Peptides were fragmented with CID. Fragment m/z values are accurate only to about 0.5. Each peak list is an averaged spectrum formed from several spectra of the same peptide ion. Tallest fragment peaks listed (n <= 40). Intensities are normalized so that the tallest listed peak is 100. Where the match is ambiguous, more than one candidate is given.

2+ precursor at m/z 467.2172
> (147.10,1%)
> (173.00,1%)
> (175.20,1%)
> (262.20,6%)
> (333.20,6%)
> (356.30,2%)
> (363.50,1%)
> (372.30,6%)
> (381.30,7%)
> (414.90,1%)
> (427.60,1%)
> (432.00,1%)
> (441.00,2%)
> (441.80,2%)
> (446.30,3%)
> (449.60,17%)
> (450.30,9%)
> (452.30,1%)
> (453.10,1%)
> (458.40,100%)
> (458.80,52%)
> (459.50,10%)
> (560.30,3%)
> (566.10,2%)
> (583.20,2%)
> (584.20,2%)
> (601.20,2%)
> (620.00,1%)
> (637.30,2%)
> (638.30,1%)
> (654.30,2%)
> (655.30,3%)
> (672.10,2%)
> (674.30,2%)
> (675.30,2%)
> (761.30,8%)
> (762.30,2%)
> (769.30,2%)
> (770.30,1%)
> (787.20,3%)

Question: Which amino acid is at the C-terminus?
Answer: Lysine, K.

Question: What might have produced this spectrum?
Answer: {"GDSNNLADK": "99%"}

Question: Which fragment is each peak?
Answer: 458.40 -> prec-18^2, 761.30 -> y7, 381.30 -> y7^2, 262.20 -> y2, 333.20 -> y3, 372.30 -> y7-18^2, 655.30 -> b7-17, 560.30 -> y5, 446.30 -> y4, 787.20 -> b8, 762.30 -> y7 isotope, 584.20 -> b6-17, 769.30 -> b8-18, 674.30 -> y6

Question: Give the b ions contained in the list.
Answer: b8.

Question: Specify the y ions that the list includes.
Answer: y2, y3, y4, y5, y6 and y7.

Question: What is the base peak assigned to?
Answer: The ion observed at m/z 458.40 is prec-18^2. It represents the whole peptide after loss of water.

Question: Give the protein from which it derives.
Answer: Alanine--tRNA ligase (alaS, P00957), residues 723 to 731.